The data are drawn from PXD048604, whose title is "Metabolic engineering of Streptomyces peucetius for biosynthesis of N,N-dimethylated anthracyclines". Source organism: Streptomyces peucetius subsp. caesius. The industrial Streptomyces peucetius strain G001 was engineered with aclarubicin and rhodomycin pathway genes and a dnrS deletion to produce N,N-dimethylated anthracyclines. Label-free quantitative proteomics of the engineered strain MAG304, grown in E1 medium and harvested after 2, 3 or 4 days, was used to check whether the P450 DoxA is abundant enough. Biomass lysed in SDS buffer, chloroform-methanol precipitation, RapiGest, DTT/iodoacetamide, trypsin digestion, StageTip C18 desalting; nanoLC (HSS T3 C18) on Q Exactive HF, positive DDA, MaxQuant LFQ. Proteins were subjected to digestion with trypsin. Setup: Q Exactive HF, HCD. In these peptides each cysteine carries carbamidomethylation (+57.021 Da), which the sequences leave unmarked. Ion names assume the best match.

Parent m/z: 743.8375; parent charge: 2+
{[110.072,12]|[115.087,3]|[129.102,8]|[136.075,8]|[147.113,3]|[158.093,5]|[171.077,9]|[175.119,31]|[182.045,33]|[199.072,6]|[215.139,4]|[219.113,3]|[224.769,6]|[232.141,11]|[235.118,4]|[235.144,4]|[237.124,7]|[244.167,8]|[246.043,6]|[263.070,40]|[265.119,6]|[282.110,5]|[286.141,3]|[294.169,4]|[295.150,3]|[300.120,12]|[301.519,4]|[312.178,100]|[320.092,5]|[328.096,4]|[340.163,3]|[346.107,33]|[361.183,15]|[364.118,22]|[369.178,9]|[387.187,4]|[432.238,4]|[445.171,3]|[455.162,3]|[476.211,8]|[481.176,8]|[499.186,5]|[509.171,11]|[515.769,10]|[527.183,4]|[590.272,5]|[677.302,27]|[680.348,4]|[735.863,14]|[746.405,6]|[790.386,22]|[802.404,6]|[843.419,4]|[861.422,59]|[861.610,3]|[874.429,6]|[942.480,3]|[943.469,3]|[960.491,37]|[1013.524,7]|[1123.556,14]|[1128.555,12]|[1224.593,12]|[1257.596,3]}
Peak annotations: 175.119 (y1) | 312.178 (y2) | 590.272 (y4) | 677.302 (y5) | 790.386 (y6) | 861.422 (y7) | 960.491 (y8) | 1123.556 (y9) | 1224.593 (y10) | 263.070 (b2) | 364.118 (b3) | 527.183 (b4) | 158.093 (y1-NH3) | 294.169 (y2-H2O) | 295.150 (y2-NH3) | 387.187 (y6-NH3 2+) | 843.419 (y7-H2O) | 942.480 (y8-H2O) | 943.469 (y8-NH3) | 199.072 (b2-CH4SO) | 300.120 (b3-CH4SO) | 346.107 (b3-H2O) | 509.171 (b4-H2O) | 499.186 (a4) | 237.124 (internal TY-CO) | 265.119 (internal TY) | 110.072 (H immonium) | 136.075 (Y immonium)
Best candidate: DM(ox)TYVALSYDHR (99%)
Theoretical neutral mass: 1485.6558 Da
Explained intensity: 67%
Backbone bonds with an ion: 9 of 11
Protein match: Dihydrolipoamide acetyltransferase component of pyruvate dehydrogenase complex (sucB, A0ABY6I6W8)
Species: Streptomyces peucetius